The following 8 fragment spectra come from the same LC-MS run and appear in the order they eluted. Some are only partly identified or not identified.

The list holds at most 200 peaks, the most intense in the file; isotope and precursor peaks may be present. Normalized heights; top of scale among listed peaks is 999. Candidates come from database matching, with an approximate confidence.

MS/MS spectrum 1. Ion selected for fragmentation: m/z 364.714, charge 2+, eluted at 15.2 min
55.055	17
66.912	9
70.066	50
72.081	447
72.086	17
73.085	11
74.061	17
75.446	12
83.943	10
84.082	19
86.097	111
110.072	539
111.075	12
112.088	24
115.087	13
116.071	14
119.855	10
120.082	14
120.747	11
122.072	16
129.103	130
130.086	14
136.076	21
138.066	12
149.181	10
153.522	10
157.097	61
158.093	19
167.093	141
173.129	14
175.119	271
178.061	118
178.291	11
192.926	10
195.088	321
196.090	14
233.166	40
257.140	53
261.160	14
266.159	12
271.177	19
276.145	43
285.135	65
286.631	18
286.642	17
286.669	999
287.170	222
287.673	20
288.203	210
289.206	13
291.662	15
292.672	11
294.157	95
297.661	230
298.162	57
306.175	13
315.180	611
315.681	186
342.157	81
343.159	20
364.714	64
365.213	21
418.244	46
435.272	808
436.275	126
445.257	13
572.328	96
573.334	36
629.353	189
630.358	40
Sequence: unknown

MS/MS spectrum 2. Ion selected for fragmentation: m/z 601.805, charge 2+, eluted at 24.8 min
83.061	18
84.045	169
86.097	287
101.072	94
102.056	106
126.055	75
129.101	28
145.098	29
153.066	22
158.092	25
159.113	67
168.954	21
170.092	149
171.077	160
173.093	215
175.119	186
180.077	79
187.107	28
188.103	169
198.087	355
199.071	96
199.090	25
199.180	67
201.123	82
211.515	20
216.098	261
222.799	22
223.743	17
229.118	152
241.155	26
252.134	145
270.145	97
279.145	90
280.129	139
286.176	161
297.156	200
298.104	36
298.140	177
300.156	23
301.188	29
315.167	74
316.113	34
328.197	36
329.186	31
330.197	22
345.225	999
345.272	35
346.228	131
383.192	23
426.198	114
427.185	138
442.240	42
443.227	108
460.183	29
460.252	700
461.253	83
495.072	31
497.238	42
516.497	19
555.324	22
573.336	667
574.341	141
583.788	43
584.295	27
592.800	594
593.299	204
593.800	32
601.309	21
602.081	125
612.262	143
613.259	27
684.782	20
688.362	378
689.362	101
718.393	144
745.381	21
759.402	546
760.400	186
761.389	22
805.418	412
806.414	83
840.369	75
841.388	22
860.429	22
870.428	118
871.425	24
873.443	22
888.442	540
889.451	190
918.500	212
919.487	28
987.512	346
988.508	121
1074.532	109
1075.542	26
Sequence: not identified

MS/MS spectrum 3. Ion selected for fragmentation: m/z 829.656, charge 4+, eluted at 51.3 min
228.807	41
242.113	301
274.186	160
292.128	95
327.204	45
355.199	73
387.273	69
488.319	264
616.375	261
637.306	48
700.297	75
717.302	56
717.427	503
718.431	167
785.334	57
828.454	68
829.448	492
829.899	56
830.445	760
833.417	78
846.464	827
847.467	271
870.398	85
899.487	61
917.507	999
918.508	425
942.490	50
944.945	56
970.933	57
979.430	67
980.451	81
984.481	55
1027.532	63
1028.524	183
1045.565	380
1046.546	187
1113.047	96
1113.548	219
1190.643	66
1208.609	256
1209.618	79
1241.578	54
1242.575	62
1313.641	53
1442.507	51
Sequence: no reliable match

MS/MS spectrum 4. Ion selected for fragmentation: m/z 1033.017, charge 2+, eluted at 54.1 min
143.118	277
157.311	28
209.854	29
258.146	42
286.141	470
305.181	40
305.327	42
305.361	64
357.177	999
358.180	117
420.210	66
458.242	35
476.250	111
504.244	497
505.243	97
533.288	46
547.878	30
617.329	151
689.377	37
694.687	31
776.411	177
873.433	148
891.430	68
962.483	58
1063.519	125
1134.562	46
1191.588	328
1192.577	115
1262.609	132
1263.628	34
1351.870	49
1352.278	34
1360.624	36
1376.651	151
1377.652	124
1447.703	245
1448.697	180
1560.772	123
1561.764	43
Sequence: RLHPNASDTDRLSPDSGAR (65%)
Interpreted peaks:
  689.377 b6
  776.411 b7
  873.433 b8-H2O
  891.430 b8
  1263.628 b11
  1376.651 y13
  1377.652 y13 iso1
  1447.703 y14
  1448.697 y14 iso1
  1560.772 b14
  1561.764 b14 iso1

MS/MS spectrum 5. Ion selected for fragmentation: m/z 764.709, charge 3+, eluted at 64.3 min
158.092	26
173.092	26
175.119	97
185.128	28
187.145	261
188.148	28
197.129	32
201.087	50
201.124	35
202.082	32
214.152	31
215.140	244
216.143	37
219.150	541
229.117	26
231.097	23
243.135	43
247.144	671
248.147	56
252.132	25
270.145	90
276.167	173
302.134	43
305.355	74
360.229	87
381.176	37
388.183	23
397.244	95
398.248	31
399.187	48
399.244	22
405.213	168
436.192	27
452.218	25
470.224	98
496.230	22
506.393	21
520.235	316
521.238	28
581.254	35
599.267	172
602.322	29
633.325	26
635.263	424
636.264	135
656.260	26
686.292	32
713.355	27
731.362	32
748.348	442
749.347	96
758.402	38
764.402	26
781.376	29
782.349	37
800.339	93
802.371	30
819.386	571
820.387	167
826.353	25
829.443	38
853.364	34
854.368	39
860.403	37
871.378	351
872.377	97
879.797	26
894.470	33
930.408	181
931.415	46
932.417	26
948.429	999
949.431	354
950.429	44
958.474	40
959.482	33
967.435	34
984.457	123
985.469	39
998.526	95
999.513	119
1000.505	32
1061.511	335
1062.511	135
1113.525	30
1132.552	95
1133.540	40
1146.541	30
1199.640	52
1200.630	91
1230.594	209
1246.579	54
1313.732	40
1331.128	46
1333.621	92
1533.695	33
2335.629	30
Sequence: no confident match

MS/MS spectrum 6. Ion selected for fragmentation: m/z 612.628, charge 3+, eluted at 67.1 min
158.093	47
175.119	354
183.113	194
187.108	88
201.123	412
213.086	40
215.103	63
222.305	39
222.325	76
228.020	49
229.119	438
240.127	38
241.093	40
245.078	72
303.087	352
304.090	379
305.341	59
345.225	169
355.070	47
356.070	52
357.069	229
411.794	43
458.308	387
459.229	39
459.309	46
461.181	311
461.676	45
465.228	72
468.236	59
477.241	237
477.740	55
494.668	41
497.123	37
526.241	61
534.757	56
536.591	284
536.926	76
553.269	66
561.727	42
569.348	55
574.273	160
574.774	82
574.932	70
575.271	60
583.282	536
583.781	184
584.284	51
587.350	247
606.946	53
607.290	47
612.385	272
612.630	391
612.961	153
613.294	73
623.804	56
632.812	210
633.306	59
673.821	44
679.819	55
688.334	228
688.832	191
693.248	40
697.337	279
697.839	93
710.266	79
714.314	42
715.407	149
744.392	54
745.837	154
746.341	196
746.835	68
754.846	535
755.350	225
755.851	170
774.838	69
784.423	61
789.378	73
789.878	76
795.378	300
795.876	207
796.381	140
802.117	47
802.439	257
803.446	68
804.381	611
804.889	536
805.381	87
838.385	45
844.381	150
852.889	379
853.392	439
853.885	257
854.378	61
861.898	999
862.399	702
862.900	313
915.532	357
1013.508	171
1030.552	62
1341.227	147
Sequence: unidentified

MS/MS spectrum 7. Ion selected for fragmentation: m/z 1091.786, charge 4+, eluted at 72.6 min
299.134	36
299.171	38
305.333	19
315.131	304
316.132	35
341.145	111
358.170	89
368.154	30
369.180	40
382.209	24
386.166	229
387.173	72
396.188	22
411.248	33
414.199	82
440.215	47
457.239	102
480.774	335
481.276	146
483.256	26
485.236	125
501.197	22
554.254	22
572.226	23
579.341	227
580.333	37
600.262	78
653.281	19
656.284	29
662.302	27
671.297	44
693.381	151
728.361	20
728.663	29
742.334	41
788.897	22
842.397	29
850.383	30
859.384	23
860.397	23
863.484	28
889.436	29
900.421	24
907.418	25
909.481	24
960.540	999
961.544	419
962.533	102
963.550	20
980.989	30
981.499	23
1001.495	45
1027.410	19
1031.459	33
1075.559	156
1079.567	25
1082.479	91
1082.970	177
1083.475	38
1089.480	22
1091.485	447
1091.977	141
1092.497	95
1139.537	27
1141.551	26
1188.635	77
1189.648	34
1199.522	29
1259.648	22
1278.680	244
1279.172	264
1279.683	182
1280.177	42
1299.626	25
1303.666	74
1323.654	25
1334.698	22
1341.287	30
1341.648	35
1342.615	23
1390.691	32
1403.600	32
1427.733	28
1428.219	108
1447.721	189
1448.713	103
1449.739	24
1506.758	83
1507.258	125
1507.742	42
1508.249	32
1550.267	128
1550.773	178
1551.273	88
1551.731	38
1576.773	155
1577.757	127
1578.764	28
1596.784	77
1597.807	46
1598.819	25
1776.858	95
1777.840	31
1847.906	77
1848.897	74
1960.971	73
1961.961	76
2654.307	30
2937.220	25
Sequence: unknown

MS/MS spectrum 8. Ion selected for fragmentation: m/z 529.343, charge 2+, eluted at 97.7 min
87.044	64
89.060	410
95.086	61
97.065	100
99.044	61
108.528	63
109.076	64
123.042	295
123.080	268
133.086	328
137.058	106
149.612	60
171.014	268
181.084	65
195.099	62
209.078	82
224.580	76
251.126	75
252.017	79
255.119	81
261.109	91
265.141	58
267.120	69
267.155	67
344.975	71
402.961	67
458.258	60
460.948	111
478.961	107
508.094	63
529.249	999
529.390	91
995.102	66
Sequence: none found

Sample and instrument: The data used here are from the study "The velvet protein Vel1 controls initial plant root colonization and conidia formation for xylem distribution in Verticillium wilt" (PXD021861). Material from Verticillium dahliae JR2 was analysed. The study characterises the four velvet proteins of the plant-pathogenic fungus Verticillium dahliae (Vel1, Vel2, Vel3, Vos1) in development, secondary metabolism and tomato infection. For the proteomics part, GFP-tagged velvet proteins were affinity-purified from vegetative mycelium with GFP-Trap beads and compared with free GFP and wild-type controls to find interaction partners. Experimental condition: strain: JR2; material: vegetative mycelium; medium: potato dextrose medium; time: 72 h growth; extract: GFP-Trap affinity pull-down eluate. Protease: trypsin. These are HCD spectra acquired on Q Exactive HF.